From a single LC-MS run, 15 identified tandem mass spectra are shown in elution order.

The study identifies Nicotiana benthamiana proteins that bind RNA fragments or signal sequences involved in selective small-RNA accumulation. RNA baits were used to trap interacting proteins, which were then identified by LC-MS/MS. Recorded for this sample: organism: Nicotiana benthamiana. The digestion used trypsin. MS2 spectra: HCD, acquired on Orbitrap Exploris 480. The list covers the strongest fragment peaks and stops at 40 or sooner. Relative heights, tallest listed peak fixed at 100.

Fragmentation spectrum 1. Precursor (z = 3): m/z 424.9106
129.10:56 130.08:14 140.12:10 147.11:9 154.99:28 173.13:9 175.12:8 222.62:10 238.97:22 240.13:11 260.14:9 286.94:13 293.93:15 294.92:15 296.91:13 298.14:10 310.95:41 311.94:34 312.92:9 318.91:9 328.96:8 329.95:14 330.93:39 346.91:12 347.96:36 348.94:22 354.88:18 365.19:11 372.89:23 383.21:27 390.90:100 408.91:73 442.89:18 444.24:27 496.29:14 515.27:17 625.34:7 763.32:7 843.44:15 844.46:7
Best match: KTTVAEKAPAEK - fairly confident
Calculated mass: 1271.7085 Da | Intensity explained: 9% | Order not shown by the fragments: K1-K7, P9-E11
Peak annotations: 130.08 is y1-NH3, 147.11 is y1, 222.62 is y4++, 444.24 is y4, 515.27 is y5

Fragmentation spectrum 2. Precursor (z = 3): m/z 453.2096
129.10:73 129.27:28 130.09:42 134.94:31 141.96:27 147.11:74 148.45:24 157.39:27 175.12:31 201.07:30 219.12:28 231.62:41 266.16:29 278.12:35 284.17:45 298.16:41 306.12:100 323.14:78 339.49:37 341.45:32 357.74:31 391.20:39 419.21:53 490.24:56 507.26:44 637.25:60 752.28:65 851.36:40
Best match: QGHIAVDC(cam)TNDK - fairly confident
Calculated mass: 1356.6092 Da | Intensity explained: 51% | Order not shown by the fragments: Q1-H3, I4-A5, C8-D11
Peak annotations: 129.10 is y1-H2O, 130.09 is y1-NH3, 147.11 is y1, 306.12 is b3-NH3, 323.14 is b3, 490.24 is b5-NH3, 507.26 is b5, 637.25 is y5, 752.28 is y6, 851.36 is y7

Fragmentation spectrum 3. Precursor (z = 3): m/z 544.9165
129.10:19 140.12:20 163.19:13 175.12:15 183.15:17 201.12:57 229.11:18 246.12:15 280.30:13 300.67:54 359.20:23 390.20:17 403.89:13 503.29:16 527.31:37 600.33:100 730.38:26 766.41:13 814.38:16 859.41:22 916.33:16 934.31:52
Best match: KTEDDDDDVPISQR - fairly confident
Calculated mass: 1631.7275 Da | Intensity explained: 53% | Order not shown by the fragments: K1-D8, S12-Q13
Peak annotations: 175.12 is y1, 201.12 is IS internal, 300.67 is y5++, 390.20 is y3, 503.29 is y4, 600.33 is y5, 934.31 is b8

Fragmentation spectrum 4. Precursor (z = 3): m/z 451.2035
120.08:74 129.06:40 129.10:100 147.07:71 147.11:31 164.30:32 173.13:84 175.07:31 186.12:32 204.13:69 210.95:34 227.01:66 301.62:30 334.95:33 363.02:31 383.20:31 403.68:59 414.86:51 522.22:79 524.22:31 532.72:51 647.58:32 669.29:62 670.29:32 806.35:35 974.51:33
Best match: SSLEEHFASC(cam)GK - confident
Calculated mass: 1350.5874 Da | Intensity explained: 55% | Order not shown by the fragments: A8-C10
Peak annotations: 120.08 is imm. F, 129.10 is y1-H2O, 147.07 is a2, 147.11 is y1, 175.07 is b2, 186.12 is y2-H2O, 204.13 is y2, 403.68 is y7++, 522.22 is y5, 532.72 is y9++, 669.29 is y6, 806.35 is y7

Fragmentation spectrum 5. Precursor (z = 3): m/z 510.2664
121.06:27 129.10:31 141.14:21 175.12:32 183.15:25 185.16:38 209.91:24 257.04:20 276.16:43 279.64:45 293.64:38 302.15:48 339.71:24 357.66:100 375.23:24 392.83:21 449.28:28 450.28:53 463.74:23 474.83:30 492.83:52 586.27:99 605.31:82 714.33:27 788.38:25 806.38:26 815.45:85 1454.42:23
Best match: REYHQPLSLETR - fairly confident
Calculated mass: 1527.7794 Da | Intensity explained: 47% | Order not shown by the fragments: R1-H4, P6-L7, S8-E10
Peak annotations: 175.12 is y1, 276.16 is y2, 293.64 is b4++, 357.66 is b5++, 463.74 is y8-NH3++, 586.27 is b4, 605.31 is y5, 714.33 is b5, 815.45 is y7

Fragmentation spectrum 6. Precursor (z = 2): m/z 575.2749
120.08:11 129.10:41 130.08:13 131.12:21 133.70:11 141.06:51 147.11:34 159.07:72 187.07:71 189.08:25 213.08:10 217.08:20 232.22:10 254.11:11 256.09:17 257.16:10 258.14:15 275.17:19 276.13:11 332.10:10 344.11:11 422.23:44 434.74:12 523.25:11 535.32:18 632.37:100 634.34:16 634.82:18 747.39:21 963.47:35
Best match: GESEDPLFQK - confident
Calculated mass: 1148.5350 Da | Intensity explained: 78% | Order not shown by the fragments: G1-E2, S3-E4
Peak annotations: 120.08 is imm. F, 129.10 is y1-H2O, 130.08 is y1-NH3, 147.11 is y1, 159.07 is a2, 187.07 is b2, 189.08 is ES-CO internal, 213.08 is DP internal, 217.08 is ES internal, 256.09 is b3-H2O, 257.16 is y2-H2O, 258.14 is y2-NH3, 275.17 is y2, 276.13 is FQ internal, 332.10 is SED internal, 422.23 is y3, 535.32 is y4, 632.37 is y5, 747.39 is y6, 963.47 is y8

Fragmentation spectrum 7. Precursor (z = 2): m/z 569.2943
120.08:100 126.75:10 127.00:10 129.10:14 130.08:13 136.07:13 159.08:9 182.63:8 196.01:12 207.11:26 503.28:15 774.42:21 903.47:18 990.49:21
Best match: FSESAIDQIK - fairly confident
Calculated mass: 1136.5714 Da | Intensity explained: 77% | Order not shown by the fragments: S4-I6, D7-K10
Peak annotations: 120.08 is imm. F, 130.08 is y1-NH3, 159.08 is SA internal, 207.11 is a2, 503.28 is y4, 774.42 is y7, 903.47 is y8, 990.49 is y9

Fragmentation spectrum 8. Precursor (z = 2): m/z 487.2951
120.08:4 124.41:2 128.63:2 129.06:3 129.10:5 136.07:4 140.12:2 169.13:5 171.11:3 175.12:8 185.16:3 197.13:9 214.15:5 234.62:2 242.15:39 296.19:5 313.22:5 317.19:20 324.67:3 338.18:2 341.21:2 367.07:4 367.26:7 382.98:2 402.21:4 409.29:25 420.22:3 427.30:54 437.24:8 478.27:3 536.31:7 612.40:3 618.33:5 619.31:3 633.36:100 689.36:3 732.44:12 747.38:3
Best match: AGIVPVVYR - confident
Calculated mass: 972.5757 Da | Intensity explained: 63% | Order not shown by the fragments: A1-G2
Peak annotations: 129.06 is b2, 136.07 is imm. Y, 169.13 is VP-CO internal, 171.11 is GI internal, 175.12 is y1, 197.13 is VP internal, 214.15 is a3, 242.15 is b3, 296.19 is VPV internal, 313.22 is a4, 317.19 is y5++, 338.18 is y2, 341.21 is b4, 420.22 is y3-NH3, 437.24 is y3, 536.31 is y4, 633.36 is y5, 732.44 is y6

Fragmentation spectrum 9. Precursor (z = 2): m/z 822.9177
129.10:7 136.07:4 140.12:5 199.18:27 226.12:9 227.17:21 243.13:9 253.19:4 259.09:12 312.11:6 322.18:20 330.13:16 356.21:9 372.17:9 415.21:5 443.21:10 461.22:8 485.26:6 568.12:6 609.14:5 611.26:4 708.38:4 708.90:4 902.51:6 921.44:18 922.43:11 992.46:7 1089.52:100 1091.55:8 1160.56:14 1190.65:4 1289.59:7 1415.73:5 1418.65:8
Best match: IIEEAPAPNVSSDFR - confident
Calculated mass: 1643.8155 Da | Intensity explained: 78% | Order not shown by the fragments: P8-V10, S11-D13, F14-R15
Peak annotations: 199.18 is a2, 227.17 is b2, 243.13 is IE internal, 259.09 is EE internal, 312.11 is EEA-H2O internal, 322.18 is y2, 330.13 is EEA internal, 356.21 is b3, 372.17 is IEE internal, 443.21 is IEEA internal, 461.22 is y8++, 485.26 is b4, 611.26 is y5, 921.44 is y8, 992.46 is y9, 1089.52 is y10, 1160.56 is y11, 1289.59 is y12, 1418.65 is y13

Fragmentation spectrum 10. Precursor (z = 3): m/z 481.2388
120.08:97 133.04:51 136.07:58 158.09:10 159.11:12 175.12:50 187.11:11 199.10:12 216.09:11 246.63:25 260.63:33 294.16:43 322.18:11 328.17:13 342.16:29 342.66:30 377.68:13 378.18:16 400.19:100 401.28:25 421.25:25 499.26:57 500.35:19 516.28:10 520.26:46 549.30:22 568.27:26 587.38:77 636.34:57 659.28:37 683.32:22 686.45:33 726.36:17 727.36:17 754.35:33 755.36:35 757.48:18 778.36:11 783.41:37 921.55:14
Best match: RAGDVC(cam)FSQVFR - confident
Calculated mass: 1440.6932 Da | Intensity explained: 44% | Order not shown by the fragments: R1-D4
Peak annotations: 120.08 is imm. F, 133.04 is imm. C(cam), 158.09 is y1-NH3, 175.12 is y1, 322.18 is y2, 400.19 is b4, 421.25 is y3, 499.26 is b5, 549.30 is y4, 636.34 is y5, 659.28 is b6, 783.41 is y6

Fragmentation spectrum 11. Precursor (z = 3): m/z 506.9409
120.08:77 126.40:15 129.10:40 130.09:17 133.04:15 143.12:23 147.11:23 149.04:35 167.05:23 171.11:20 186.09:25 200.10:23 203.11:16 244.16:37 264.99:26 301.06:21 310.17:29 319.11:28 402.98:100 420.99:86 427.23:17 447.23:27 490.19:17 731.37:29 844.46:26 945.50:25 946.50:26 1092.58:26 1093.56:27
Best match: IGGAQFTLNGIHYK - confident
Calculated mass: 1517.7991 Da | Intensity explained: 48% | Order not shown by the fragments: I1-G2, G3-Q5, N9-I11
Peak annotations: 120.08 is imm. F, 129.10 is y1-H2O, 130.09 is y1-NH3, 143.12 is a2, 147.11 is y1, 171.11 is b2, 186.09 is GGA internal, 310.17 is y2, 427.23 is b5, 447.23 is y3, 731.37 is y6, 844.46 is y7, 945.50 is y8, 946.50 is y8 isotope, 1092.58 is y9

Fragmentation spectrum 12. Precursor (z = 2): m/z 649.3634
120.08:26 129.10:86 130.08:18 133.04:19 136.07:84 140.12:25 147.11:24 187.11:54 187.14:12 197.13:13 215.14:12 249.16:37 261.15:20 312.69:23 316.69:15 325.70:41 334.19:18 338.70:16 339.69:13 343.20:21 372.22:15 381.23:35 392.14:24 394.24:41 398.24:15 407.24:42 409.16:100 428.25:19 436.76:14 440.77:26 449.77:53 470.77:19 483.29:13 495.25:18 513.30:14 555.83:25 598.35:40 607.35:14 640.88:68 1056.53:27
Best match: KLTVFDVSFNK - fairly confident
Calculated mass: 1296.7078 Da | Intensity explained: 11% | Order not shown by the fragments: K1-L2, T3-V7, S8-F9
Peak annotations: 120.08 is imm. F, 130.08 is y1-NH3, 147.11 is y1, 261.15 is y2, 495.25 is y4, 1056.53 is y9

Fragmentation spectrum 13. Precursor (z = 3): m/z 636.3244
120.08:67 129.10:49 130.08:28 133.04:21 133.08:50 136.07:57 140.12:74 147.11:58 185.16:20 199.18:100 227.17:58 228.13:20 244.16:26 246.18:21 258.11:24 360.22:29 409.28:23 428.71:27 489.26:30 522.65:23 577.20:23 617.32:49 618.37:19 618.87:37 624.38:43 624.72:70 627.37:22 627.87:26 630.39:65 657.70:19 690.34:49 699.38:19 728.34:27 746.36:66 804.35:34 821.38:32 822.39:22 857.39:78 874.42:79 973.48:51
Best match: LLEYGNMLVQEQENVK - confident
Calculated mass: 1905.9506 Da | Intensity explained: 57% | Order not shown by the fragments: E3-N6, Q12-E13
Peak annotations: 129.10 is y1-H2O, 130.08 is y1-NH3, 136.07 is imm. Y, 147.11 is y1, 199.18 is a2, 227.17 is b2, 228.13 is VQ internal, 246.18 is y2, 258.11 is QE internal, 360.22 is y3, 428.71 is y7-H2O++, 617.32 is y5, 690.34 is b6, 728.34 is y6-H2O, 746.36 is y6, 804.35 is b7-NH3, 821.38 is b7, 857.39 is y7-NH3, 874.42 is y7, 973.48 is y8

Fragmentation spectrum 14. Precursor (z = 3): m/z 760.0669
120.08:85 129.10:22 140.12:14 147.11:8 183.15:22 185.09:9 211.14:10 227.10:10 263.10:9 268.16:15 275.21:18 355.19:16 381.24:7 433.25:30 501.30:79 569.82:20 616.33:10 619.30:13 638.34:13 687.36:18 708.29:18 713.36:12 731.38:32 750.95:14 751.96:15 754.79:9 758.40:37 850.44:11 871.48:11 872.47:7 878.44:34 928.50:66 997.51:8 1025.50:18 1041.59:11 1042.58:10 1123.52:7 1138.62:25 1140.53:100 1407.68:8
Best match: RLYPGGSFFDPLGLAADPEKK - confident
Calculated mass: 2277.1794 Da | Intensity explained: 87% | Order not shown by the fragments: R1-Y3, P4-S7, P18-E19
Peak annotations: 120.08 is imm. F, 129.10 is y1-H2O, 147.11 is y1, 183.15 is PL-CO internal, 211.14 is PL internal, 227.10 is PE internal, 263.10 is FD internal, 268.16 is PLG internal, 275.21 is y2, 355.19 is PEK internal, 433.25 is b3, 501.30 is y4, 569.82 is y11++, 616.33 is y5, 619.30 is b11++, 687.36 is y6, 713.36 is b7-H2O, 731.38 is b7, 758.40 is y7, 850.44 is a8, 871.48 is y8, 878.44 is b8, 928.50 is y9, 997.51 is a9, 1025.50 is b9, 1041.59 is y10, 1123.52 is b10-NH3, 1138.62 is y11, 1140.53 is b10, 1407.68 is b13

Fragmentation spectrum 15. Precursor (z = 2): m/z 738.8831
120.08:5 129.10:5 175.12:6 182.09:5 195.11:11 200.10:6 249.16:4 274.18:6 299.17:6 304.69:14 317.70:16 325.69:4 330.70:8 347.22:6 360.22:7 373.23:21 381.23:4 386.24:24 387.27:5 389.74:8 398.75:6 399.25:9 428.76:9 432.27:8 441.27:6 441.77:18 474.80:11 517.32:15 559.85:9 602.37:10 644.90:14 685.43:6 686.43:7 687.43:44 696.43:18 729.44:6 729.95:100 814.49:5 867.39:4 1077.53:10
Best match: QAVTPLSEFEDKL - fairly confident
Calculated mass: 1475.7508 Da | Intensity explained: 7% | Order not shown by the fragments: Q1-A2, P5-L6, S7-L13
Peak annotations: 120.08 is imm. F, 182.09 is b2-H2O, 200.10 is b2, 299.17 is b3, 867.39 is y7, 1077.53 is y9